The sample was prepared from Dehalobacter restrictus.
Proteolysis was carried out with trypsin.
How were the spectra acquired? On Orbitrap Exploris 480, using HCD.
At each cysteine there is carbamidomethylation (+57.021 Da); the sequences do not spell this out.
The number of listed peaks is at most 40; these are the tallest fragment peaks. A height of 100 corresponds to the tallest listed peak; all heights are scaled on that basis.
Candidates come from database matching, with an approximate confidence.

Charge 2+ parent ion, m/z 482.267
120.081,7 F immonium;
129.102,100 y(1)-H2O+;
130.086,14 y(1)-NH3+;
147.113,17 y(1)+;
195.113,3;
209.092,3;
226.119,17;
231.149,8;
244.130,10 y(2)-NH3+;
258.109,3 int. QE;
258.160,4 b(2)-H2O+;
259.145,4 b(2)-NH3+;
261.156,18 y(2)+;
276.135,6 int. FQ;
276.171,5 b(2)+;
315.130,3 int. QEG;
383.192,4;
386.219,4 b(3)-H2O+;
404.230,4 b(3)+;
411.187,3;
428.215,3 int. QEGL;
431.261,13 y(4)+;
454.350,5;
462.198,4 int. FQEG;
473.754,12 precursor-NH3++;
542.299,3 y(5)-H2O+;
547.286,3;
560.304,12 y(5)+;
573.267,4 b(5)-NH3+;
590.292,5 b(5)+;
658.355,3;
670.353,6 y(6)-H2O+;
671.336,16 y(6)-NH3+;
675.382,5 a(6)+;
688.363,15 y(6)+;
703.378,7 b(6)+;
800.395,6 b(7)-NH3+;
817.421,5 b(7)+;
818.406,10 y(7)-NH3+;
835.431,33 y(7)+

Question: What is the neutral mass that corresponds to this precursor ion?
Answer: From (m/z − 1.00728) × 2 we get 962.519 Da.

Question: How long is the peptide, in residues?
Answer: 8 residues.

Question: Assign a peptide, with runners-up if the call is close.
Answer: KFQEGLNK [high, 99%]

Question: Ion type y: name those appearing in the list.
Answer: y1, y2, y4, y5, y6 and y7.

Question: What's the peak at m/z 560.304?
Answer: Peak m/z 560.304 -> y(5)+: the last 5 residues (EGLNK), charge 1+.